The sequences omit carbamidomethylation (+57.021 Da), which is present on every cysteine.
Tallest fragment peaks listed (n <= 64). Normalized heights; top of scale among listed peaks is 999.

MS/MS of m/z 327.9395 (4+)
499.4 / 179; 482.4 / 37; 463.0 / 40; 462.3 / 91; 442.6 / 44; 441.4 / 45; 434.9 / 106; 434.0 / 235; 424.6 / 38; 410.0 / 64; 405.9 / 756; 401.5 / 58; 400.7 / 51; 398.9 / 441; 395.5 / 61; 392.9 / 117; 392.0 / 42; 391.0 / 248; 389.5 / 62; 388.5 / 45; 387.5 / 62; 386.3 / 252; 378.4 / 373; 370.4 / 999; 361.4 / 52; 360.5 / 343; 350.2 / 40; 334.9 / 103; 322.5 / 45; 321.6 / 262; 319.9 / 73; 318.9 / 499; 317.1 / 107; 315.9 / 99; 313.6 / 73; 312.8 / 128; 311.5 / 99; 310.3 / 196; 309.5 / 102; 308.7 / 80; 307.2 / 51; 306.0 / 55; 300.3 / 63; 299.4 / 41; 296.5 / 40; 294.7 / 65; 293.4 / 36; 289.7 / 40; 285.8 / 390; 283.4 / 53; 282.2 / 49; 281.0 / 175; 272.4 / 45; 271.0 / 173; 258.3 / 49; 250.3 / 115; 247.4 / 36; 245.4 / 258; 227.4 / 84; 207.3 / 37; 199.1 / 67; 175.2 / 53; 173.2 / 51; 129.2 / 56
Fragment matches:
334.9  y6^2
370.4  y7^2
405.9  y8^2
271.0  y8^3
462.3  y9^2
308.7  y9^3
386.3  b3
499.4  b4
250.3  b4^2
285.8  b5^2
321.6  b6^2
387.5  b3+i
Assignment: RTQLAAGEVHVK - 95%
Calculated monoisotopic mass: 1307.7310 Da
Backbone bonds with an ion: 4 of 11
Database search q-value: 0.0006
Neutral mass: 1307.729 Da

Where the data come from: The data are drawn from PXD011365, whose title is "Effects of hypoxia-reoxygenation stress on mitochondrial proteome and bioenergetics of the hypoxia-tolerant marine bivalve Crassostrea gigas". The sample was prepared from Magallana gigas. Conditions of this sample: material: gill mitochondria; extract: phosphoprotein-enriched mitochondrial proteins. Digestion protease: trypsin. Spectra were acquired by CID fragmentation. Fragment masses are of low resolution, good to about 0.5 m/z.